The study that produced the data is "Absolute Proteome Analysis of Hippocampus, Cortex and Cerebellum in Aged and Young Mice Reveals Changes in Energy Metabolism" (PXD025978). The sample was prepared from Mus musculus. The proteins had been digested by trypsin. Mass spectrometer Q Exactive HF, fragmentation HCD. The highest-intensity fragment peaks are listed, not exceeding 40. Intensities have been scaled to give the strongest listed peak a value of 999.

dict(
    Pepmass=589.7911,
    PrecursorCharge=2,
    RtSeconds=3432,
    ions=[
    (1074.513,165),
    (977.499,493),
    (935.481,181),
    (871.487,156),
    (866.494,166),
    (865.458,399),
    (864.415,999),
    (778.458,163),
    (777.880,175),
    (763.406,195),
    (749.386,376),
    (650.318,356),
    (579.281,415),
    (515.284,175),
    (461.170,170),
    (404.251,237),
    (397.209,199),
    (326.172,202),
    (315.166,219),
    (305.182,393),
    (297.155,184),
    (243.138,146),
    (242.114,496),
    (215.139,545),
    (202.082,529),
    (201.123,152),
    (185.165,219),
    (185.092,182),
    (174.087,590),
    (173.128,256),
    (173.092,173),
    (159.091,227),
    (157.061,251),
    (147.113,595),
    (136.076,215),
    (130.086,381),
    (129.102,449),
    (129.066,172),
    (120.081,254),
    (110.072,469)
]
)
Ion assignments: 147.113 (y1 +K) | 305.182 (y3 +SA) | 404.251 (y4 +V) | 749.386 (y7 +CEI) | 864.415 (y8 +D) | 977.499 (y9 +L) | 202.082 (b2 +NS) | 315.166 (b3 +L) | 129.102 (y1-H2O) | 130.086 (y1-NH3) | 201.123 (y2-NH3) | 297.155 (b3-H2O) | 174.087 (a2) | 461.170 (int(LDCE))
Peptide call: NSLDCEIVSAK [confident, 99%]
Precursor mass error: +2.3 ppm; Intensity explained: 47%; Bond coverage: 6 of 10; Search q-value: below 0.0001; Source protein: Adenylyl cyclase-associated protein 1 (Cap1, P40124); Residues: 422-432; Taxon: Mus musculus; Order not fixed by the main ion series: N1-S2, C5-I7, S9-A10